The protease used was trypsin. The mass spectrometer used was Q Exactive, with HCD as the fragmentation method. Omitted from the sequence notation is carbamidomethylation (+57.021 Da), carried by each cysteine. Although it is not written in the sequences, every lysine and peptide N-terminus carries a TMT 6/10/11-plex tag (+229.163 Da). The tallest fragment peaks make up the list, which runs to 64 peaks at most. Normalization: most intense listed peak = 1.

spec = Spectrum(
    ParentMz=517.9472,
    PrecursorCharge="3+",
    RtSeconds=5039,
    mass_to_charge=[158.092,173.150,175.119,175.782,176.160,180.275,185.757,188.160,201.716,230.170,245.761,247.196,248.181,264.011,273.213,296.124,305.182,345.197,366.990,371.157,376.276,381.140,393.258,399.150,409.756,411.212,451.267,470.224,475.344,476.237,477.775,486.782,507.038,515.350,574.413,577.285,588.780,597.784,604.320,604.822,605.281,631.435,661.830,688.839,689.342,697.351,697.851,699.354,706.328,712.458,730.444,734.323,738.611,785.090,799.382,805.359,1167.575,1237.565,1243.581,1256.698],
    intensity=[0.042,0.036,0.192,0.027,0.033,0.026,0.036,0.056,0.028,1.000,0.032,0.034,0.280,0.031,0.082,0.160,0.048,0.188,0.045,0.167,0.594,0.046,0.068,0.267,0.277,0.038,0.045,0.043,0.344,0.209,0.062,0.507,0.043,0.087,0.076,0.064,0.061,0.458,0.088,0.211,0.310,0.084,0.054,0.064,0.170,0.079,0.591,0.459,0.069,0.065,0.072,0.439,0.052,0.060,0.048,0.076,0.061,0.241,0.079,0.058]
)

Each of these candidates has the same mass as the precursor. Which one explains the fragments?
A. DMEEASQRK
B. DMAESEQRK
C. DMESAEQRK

A, which is DMEEASQRK.

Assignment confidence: 95%
Peak labels: y_1 = 376.276 | y_5++ = 409.756 | y_8++ = 604.320 | b_1 = 345.197 | b_2 = 476.237 | b_3 = 605.281 | b_4 = 734.323 | b_5 = 805.359 | b_8++ = 588.780 | y_2-NH3 = 515.350 | y_4-NH3 = 730.444 | a_3 = 577.285 | a_4 = 706.328 | tag ion = 230.170